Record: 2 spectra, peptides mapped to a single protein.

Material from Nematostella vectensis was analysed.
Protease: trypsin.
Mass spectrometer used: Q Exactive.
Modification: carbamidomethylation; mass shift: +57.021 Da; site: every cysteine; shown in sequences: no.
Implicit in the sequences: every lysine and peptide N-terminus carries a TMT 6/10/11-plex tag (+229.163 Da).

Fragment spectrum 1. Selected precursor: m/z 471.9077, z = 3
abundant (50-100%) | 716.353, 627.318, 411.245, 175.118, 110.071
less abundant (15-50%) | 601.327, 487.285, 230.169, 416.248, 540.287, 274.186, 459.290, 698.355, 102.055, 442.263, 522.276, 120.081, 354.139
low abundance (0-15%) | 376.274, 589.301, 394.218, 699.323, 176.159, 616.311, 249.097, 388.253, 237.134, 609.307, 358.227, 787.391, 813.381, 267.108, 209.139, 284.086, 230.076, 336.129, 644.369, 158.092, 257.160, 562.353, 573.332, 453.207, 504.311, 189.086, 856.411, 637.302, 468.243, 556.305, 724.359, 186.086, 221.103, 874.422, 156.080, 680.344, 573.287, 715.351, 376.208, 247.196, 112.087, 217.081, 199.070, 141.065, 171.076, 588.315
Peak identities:
mz,ion
175.118,y1
274.186,y2
411.245,y3
540.287,y4
627.318,y5
698.355,y6
813.381,y7
416.248,b1
487.285,b2
601.327,b3
716.353,b4
787.391,b5
874.422,b6
158.092,y1-NH3
257.160,y2-NH3
394.218,y3-NH3
522.276,y4-H2O
609.307,y5-H2O
680.344,y6-H2O
699.323,b4-NH3
856.411,b6-H2O
388.253,a1
459.290,a2
573.332,a3
186.086,internal-AN
189.086,internal-SE-CO
199.070,internal-SE-H2O
209.139,internal-HV-CO
217.081,internal-SE
230.076,internal-ND
237.134,internal-HV
249.097,internal-EH-H2O
267.108,internal-EH
336.129,internal-SEH-H2O
354.139,internal-SEH
453.207,internal-SEHV
102.055,E immonium
110.071,H immonium
112.087,R-NH3 immonium
230.169,cleaved tag
Hits: {"WANDASEHVR": "99%"}

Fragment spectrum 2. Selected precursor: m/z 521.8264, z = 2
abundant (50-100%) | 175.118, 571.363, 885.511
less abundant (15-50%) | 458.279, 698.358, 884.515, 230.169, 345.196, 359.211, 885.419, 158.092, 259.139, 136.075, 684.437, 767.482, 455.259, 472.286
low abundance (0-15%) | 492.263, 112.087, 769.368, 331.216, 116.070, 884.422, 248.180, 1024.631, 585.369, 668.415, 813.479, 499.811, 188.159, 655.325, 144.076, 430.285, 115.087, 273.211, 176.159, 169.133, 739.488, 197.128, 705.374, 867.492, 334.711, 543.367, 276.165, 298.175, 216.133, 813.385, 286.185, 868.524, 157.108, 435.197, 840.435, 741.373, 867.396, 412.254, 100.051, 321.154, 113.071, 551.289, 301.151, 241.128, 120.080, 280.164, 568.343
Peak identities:
mz,ion
175.118,y1
276.165,y2
472.286,y4
585.369,y5
684.437,y6
359.211,b1
458.279,b2
571.363,b3
668.415,b4
767.482,b5
868.524,b6
157.108,y1-H2O
158.092,y1-NH3
259.139,y2-NH3
455.259,y4-NH3
568.343,y5-NH3
331.216,a1
430.285,a2
543.367,a3
739.488,a5
169.133,internal-PV-CO
197.128,internal-PV
280.164,internal-PVT-H2O
298.175,internal-PVT
112.087,R-NH3 immonium
230.169,cleaved tag
Hits: {"EVLPVTR": "99%"}

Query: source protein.
Staphylococcal nuclease domain-containing protein 1 (NEMVEDRAFT_v1g183195, A7RXU0).

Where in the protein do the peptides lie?
WANDASEHVR (155-164), EVLPVTR (760-766).

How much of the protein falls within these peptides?
17 of 897 residues, which is 2%.